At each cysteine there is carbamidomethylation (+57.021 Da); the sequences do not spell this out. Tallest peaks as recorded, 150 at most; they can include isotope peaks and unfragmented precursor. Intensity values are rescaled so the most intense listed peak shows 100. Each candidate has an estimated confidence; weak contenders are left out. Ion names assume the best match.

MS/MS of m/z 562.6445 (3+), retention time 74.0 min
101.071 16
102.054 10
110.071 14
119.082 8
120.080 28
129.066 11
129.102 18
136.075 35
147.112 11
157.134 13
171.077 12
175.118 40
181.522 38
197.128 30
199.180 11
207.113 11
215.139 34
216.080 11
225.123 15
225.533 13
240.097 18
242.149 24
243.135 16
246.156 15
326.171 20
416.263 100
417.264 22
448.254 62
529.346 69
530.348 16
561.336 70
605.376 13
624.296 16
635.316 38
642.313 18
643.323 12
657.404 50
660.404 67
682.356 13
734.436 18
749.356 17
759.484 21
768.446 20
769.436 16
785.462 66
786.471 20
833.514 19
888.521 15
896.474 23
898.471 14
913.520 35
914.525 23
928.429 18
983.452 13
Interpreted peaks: {"175.12": "y1 +R", "246.16": "y2 +A", "416.26": "y4 +GL", "529.35": "y5 +L", "657.40": "y6 +Q", "785.46": "y7 +Q", "913.52": "y8 +Q", "448.25": "y12^3", "243.14": "b2 +EL", "225.12": "b2-18", "326.17": "b3-18", "642.31": "b6-18", "102.05": "a1", "215.14": "a2", "242.15": "internal QI", "101.07": "immonium Q", "417.26": "y4 13C", "530.35": "y5 13C", "786.47": "y7 13C", "914.53": "y8 13C"}
Likeliest peptide: ELTSTQIQQQLGLAR
Conf.: 99%
PTMs: none
Calculated monoisotopic mass: 1684.9108 Da
Precursor mass error: +0.5 ppm
Bond coverage: 9 of 14
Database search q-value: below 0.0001

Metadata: Species: Toxoplasma gondii ME49. The study asks how formin 1 (FRM1) in Toxoplasma gondii is positioned at the parasite apex and regulated during the switch from intracellular replication to motility. Proteins bound to beads, likely co-purifying with FRM1, were identified by mass spectrometry; this revealed a complex with a protein methyltransferase. Sample conditions: strain: ME49; extract: in-gel tryptic digest. Proteins were cut into peptides with trypsin. Recorded on Orbitrap Eclipse.